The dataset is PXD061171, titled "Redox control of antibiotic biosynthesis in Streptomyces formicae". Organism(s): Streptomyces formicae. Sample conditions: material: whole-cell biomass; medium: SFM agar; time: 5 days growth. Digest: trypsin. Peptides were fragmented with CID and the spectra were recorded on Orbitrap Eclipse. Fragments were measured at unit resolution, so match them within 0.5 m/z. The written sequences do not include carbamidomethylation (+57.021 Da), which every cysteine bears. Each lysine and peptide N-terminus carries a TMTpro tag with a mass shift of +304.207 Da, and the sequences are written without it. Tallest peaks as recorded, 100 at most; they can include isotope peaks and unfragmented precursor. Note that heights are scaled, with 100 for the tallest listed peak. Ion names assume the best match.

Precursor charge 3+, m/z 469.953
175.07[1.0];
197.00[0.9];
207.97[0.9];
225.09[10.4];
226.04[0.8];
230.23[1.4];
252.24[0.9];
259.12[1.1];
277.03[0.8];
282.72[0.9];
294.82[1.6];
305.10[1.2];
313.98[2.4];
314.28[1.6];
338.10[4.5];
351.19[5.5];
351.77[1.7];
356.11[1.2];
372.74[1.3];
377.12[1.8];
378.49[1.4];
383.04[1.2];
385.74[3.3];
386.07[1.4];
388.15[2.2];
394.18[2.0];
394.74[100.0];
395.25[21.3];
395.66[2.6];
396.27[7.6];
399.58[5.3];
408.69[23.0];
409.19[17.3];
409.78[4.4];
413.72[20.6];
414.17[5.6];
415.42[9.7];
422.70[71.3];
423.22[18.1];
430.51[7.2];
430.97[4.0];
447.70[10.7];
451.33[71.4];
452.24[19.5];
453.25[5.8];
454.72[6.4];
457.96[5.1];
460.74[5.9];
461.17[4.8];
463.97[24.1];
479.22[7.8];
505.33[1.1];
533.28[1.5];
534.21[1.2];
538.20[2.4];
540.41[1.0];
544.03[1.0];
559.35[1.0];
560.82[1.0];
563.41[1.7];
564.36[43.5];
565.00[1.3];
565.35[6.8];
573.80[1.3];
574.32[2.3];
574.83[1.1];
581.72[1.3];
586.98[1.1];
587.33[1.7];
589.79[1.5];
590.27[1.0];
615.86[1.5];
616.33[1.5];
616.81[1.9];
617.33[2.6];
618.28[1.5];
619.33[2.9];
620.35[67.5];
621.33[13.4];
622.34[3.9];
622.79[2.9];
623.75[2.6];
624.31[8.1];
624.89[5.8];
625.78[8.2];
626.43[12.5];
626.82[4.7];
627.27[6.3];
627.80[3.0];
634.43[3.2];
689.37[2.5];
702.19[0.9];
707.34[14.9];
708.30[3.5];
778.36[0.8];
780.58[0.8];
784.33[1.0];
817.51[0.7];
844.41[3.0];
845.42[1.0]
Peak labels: y4^2 (394.74) | b5-H2O^2 (413.72) | b5^2 (422.70) | y1 (451.33) | prec-H2O^3 (463.97) | b6^2 (479.22) | y2 (564.36) | b3 (620.35) | b3 M+1 (621.33) | b4-H2O (689.37) | b4 (707.34) | b4 M+1 (708.30) | b5 (844.41) | b5 M+1 (845.42)
Call: TVDSHIK
Probability: 99%
Lower-ranked matches: none
Mods: only the fixed ones
Bonds covered: 4 of 6
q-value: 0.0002
Measured neutral mass: 1406.837 Da
Stretches of unproven order: T1-D3